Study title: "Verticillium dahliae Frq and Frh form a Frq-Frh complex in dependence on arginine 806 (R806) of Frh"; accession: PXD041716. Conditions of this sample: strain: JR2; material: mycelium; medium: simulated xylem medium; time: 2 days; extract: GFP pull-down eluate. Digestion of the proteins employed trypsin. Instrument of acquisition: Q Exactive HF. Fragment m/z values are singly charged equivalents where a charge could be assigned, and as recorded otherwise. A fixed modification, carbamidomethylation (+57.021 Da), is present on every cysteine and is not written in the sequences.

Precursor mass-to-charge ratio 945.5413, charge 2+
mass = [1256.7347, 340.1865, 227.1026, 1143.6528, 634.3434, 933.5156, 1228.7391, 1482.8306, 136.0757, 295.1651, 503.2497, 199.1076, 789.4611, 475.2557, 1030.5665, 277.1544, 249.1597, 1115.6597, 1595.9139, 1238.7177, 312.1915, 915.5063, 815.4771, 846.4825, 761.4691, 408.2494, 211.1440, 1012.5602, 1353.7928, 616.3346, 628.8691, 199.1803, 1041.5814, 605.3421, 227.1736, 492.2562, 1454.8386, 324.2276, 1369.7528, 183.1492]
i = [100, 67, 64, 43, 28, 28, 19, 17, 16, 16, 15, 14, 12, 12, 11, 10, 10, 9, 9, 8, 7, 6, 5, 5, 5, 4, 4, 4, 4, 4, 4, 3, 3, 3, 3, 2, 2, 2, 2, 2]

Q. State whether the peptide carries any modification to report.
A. Negative.

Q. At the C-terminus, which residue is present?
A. L/I = leucine or isoleucine.

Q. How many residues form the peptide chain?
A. The peptide is 17 residues long.

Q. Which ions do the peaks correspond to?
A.
imm. Y	136.0757
internal PL-CO	183.1492
internal PE-CO	199.1076
a2	199.1803
internal PL	211.1440
internal PE	227.1026
b2	227.1736
y2-H2O	277.1544
y2	295.1651
internal PLL	324.2276
internal LPE	340.1865
y3	408.2494
internal PLHGS	492.2562
internal PELY	503.2497
y5-H2O	616.3346
b12++	628.8691
y5	634.3434
a7	761.4691
b7	789.4611
b8	846.4825
b9-H2O	915.5063
b9	933.5156
b10-H2O	1012.5602
b10	1030.5665
a11	1115.6597
b11	1143.6528
a12	1228.7391
b12-H2O	1238.7177
b12	1256.7347
b13	1353.7928
a14	1454.8386
b14	1482.8306
b15	1595.9139

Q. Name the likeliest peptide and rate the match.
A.
* LLTNPLHGSPLLPELYL [99%]

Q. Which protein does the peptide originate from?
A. ATP-dependent RNA helicase DOB1 (BJF96_g3877, A0AA44WN79), residues 867 to 883; number of other genes with the same peptide: 1.